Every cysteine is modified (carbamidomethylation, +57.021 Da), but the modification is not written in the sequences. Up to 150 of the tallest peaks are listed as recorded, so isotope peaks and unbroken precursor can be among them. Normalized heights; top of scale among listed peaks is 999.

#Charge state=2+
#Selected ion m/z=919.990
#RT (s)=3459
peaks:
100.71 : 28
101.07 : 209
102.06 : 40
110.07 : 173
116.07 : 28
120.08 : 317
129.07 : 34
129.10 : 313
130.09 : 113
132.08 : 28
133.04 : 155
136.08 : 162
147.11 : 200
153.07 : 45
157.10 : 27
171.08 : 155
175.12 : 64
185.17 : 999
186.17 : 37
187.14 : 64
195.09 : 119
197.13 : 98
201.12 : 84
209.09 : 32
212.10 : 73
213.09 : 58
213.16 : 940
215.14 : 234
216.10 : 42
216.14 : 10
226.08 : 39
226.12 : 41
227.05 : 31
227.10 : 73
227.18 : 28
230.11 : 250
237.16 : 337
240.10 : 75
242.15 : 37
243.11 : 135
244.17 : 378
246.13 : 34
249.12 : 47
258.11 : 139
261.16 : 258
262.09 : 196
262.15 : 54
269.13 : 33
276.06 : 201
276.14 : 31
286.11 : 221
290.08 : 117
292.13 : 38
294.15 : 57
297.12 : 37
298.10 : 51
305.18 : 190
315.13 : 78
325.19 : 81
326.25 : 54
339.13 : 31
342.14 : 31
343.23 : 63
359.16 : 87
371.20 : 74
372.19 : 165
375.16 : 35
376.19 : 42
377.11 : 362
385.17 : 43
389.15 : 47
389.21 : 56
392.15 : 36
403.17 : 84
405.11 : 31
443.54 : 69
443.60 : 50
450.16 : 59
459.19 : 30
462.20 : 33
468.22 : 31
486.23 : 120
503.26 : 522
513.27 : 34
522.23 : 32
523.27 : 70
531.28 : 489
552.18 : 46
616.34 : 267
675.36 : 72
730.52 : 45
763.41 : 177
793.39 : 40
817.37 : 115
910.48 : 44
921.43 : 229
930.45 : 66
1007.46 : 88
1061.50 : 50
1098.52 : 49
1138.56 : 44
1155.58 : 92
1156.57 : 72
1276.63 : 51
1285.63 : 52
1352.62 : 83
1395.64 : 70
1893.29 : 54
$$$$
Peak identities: 101.07 imm. Q, 102.06 imm. E, 120.08 imm. F, 129.10 y_1-H2O, 130.09 y_1-NH3, 147.11 y_1, 185.17 a_2, 186.17 a_2 13C, 213.16 b_2, 261.16 y_2, 297.12 internal QEG-H2O, 315.13 internal QEG, 326.25 b_3, 359.16 internal TQE, 371.20 y_3-H2O, 372.19 y_3-NH3, 389.21 y_3, 486.23 y_4-NH3, 503.26 y_4, 616.34 y_5, 763.41 y_6, 910.48 y_7, 1138.56 y_10-NH3, 1155.58 y_10, 1395.64 y_12-NH3
Suggested sequence: LVLTQEGSTFFINQNK
How sure: 0.99
Mods: none; Theoretical neutral mass: 1837.9574 Da; Share of listed intensity explained: 42%; Bonds covered: 10 of 15; Protein: Uncharacterized protein (HMPREF9195_01048, A0AA87TFA0); Order not shown by the fragments: L1-V2, T4-E6, G7-T9

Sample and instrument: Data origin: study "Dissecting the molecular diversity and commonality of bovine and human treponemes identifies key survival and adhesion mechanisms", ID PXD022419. Sample details: material: cell pellet. Proteins were digested with trypsin. Acquisition instrument: Q Exactive.